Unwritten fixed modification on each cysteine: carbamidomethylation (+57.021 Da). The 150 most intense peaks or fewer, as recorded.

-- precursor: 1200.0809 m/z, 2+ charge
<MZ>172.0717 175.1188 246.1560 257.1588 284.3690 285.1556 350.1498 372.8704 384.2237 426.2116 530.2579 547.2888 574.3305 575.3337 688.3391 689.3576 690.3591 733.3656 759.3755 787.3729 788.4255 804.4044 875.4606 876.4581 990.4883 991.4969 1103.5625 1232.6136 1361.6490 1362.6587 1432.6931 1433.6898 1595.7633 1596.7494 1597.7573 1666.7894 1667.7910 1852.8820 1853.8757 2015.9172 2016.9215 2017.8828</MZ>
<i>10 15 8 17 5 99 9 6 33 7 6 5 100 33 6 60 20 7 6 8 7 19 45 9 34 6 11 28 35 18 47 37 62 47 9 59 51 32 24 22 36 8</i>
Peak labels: y1 175.1188; y2 246.1560; y6 574.3305; y7 689.3576; y8 788.4255; y9 875.4606; y10 990.4883; y11 1103.5625; y12 1232.6136; y13 1361.6490; y14 1432.6931; y15 1595.7633; y16 1666.7894; y17 1852.8820; y18 2015.9172; b2 172.0717; b3 285.1556; b4 384.2237; b5 547.2888; b6 733.3656; b7 804.4044; b5-NH3 530.2579; b7-NH3 787.3729; a3 257.1588; int(YW) 350.1498; y6 13C 575.3337; y7 13C 690.3591; y9 13C 876.4581; y10 13C 991.4969; y13 13C 1362.6587; y14 13C 1433.6898; y16 13C 1667.7910; y17 13C 1853.8757; y18 13C 2016.9215
Peptide candidates:
* NGLVYWAYAEEIDSVN(+0.98)GTAVAR: high
Modifications: deamidation on N16 | Elemental formula: C107H159N27O36 | Theoretical neutral mass: 2398.1441 Da | Error: +1.3 ppm | Backbone bonds with an ion: 17 of 21 | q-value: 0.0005 | From protein: Glucose / sorbosone dehydrogenase (CCNA_01575, A0A0H3C7S1) | Stretches of unproven order: N1-G2, G17-V20

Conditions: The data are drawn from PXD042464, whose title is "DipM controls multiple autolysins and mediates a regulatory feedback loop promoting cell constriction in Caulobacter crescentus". Biological source: Caulobacter vibrioides. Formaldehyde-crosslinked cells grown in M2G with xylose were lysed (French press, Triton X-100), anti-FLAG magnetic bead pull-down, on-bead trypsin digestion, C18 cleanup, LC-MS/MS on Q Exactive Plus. Sample conditions: strain: NA1000 derivative; material: cells; extract: anti-FLAG co-immunoprecipitation after formaldehyde crosslinking. The enzyme used for digestion was trypsin. Fragmentation by HCD; spectra measured on Q Exactive Plus.